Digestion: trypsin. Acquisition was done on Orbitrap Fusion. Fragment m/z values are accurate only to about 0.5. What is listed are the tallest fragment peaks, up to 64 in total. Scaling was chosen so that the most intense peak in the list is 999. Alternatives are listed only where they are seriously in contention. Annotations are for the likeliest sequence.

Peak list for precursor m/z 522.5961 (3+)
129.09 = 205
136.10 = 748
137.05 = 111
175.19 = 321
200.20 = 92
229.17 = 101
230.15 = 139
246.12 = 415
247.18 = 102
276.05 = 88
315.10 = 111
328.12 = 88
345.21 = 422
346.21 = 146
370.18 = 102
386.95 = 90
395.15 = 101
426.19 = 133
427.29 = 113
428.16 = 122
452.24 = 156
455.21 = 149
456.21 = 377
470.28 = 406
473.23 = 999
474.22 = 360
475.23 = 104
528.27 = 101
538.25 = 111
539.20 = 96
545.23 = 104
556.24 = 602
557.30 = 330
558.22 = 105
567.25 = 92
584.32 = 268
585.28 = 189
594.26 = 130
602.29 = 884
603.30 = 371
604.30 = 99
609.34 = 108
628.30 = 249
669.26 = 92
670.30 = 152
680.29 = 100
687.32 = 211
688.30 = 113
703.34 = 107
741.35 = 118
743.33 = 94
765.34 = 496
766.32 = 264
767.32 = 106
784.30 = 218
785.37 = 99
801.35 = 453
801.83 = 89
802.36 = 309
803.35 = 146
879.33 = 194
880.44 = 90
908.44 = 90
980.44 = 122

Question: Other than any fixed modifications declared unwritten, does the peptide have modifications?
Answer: Nope.

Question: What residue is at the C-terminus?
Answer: Arginine, i.e. R.

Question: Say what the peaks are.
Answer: Imm-Y 136.10; y1 175.19; y2 246.12; y3-NH3 328.12; y3 345.21; b4 370.18; y4-H2O 455.21; y4-NH3 456.21; y4 473.23; y4 isotope 474.22; a6 528.27; b6-H2O or b10-H2O++ 538.25; b6 556.24; y5-H2O 584.32; y5 602.29; y5 isotope 603.30; b7-H2O 669.26; b7 687.32; b7 isotope 688.30; y6 765.34; y6 isotope 766.32; b8 801.35; y7 879.33; y7 isotope 880.44

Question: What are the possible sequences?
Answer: KLGAGEMNYEQVAR
Probability: 99%

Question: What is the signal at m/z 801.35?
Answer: What appears at m/z 801.35 is b8, namely the first 8 residues (KLGAGEMN), charge 1+.